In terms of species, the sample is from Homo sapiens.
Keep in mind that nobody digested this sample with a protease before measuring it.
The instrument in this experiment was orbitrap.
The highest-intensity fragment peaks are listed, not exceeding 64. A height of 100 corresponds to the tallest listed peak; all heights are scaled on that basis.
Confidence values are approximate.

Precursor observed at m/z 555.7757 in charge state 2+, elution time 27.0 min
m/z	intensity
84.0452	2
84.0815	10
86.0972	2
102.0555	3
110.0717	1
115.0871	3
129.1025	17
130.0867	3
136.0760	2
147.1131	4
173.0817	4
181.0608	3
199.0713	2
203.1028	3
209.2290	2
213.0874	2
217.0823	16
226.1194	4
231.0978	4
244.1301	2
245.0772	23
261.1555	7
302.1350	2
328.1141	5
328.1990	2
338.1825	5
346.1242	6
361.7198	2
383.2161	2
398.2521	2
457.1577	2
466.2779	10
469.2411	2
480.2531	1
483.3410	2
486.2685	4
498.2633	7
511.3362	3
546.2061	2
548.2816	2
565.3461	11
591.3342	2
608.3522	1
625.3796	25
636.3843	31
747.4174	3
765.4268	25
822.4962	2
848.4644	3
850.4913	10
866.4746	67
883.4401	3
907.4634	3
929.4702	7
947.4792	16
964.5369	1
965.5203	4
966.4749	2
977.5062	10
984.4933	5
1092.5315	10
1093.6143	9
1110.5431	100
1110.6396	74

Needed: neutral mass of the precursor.
In daltons, 1109.537, from (m/z − 1.00728) × 2.

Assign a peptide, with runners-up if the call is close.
{"DETEAVKRY": 0.99}

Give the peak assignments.
1110.54 = p, 866.47 = y7, 636.38 = y5, 765.43 = y6, 245.08 = b2, 217.08 = a2, 565.35 = y4, 466.28 = y3, 84.08 = K-NH3 immonium, 977.51 = y8-H2O, 929.47 = b8, 498.26 = y8++, 346.12 = b3, 338.18 = y2, 328.11 = b3-H2O, 747.42 = y6-H2O, 102.06 = E immonium, 848.46 = y7-H2O, 136.08 = Y immonium, 546.21 = b5, 457.16 = b4-H2O, 302.14 = internal TEA, 383.22 = y6++, 84.05 = E-H2O immonium
Likely interfering peptide: RIQINPQNK, charge 2, m/z 555.82; its peaks: 147.11 = y1, 261.16 = y2, 398.25 = b3, 486.27 = y4, 511.34 = b4, 625.38 = b5, 850.49 = b7, 964.54 = b8